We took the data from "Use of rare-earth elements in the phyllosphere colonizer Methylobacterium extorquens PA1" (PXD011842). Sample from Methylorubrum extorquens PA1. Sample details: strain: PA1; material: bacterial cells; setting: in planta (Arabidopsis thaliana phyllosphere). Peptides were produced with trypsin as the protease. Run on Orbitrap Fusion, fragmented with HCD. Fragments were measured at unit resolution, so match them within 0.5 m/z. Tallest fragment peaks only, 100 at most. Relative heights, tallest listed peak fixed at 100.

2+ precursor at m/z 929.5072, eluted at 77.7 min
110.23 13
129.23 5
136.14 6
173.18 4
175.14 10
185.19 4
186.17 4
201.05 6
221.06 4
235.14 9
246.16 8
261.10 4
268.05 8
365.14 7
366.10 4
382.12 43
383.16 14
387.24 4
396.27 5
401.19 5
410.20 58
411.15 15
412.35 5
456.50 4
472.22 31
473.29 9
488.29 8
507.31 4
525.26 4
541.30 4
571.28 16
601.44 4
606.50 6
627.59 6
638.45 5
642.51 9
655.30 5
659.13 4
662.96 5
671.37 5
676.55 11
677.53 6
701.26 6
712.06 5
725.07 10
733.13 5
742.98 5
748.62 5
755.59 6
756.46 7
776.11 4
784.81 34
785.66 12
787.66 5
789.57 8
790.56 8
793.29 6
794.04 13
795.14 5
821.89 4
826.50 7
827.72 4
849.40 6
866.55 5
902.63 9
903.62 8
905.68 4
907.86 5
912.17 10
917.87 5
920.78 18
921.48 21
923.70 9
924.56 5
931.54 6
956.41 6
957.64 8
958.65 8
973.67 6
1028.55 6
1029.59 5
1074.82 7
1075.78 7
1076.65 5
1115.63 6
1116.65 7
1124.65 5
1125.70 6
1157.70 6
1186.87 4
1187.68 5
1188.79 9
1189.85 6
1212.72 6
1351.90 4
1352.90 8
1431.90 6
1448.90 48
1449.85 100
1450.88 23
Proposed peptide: SGQHPYNTALIAAFLVR 99%
Chemical formula: C85H132N24O23
Bonds covered: 10 of 16
Ions assigned: 110.23 Imm-H | 136.14 Imm-Y | 175.14 y1 | 387.24 y3 | 410.20 b4 | 411.15 b4 13C | 507.31 b5 | 642.51 a6 | 676.55 y6 | 677.53 y6 13C | 725.07 y13(2+) | 756.46 a7 | 789.57 y7 | 902.63 y8 | 920.78 p-H2O(2+) | 921.48 p-NH3(2+) | 956.41 b9 | 973.67 y9 | 1074.82 y10 | 1188.79 y11 | 1189.85 y11 13C | 1351.90 y12 | 1431.90 y13-NH3 | 1448.90 y13